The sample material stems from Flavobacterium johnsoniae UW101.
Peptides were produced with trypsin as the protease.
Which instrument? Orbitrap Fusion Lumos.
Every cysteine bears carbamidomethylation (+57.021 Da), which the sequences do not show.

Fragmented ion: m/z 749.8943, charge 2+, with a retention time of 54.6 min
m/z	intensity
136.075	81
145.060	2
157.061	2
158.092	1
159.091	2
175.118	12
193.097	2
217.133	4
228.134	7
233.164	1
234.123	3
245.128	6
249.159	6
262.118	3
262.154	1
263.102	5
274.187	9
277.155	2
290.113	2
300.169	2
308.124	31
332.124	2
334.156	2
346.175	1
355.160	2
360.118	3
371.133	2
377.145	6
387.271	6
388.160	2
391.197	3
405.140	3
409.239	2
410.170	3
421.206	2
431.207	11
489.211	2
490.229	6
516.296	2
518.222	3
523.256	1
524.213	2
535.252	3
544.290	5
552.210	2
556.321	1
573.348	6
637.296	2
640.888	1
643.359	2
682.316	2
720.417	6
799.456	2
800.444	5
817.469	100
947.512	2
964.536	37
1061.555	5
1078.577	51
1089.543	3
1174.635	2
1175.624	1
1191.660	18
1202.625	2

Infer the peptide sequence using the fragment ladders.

With a charge of 2+, the precursor at m/z 749.8943 amounts to 1497.774 Da as a neutral molecule.

From a start of water plus a proton (19.018), the y ions read from the C-terminal end:
y1 175.118: +156.100 = R
y2 274.187: +99.069 = V
y3 387.271: +113.084 = L/I
y4 573.348: +186.077 = W
y5 720.417: +147.069 = F
y6 817.469: +97.052 = P
y7 964.536: +147.067 = F
y8 1078.577: +114.041 = N
y9 1191.660: +113.083 = L/I
Last y ion to MH+: 307.12 = an open gap

For the b series, read from the N-terminus and start from a proton (1.007):
b2 145.060: +144.053 = a gap that could be G + S
b3 308.124: +163.064 = Y
b4 421.206: +113.082 = L/I
b5 535.252: +114.046 = N
b6 682.316: +147.064 = F

Putting the steps together: <gap 144.053>YLNFPFWLVR. This is not a full sequence. Read L as L or I.

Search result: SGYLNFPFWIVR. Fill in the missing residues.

144.053: SG, 144.053 by calculation
Total: 1497.777 Da calculated, 1497.774 Da from the precursor.

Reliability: firm
Ions assigned: 175.118 is y1, 274.187 is y2, 387.271 is y3, 573.348 is y4, 720.417 is y5, 817.469 is y6, 409.239 is y6²⁺, 964.536 is y7, 1078.577 is y8, 1191.660 is y9, 145.060 is b2, 308.124 is b3, 421.206 is b4, 535.252 is b5, 682.316 is b6, 158.092 is y1-NH3, 556.321 is y4-NH3, 800.444 is y6-NH3, 947.512 is y7-NH3, 1061.555 is y8-NH3, 1174.635 is y9-NH3, 290.113 is b3-H2O, 518.222 is b5-NH3, 217.133 is internal-FP-CO, 228.134 is internal-LN, 234.123 is internal-NF-CO, 245.128 is internal-FP, 249.159 is internal-YL-CO, 262.118 is internal-NF, 277.155 is internal-YL, 300.169 is internal-WI, 334.156 is internal-FW, 391.197 is internal-YLN, 431.207 is internal-PFW, 544.290 is internal-PFWI, 643.359 is internal-PFWIV, 136.075 is immonium Y, 159.091 is immonium W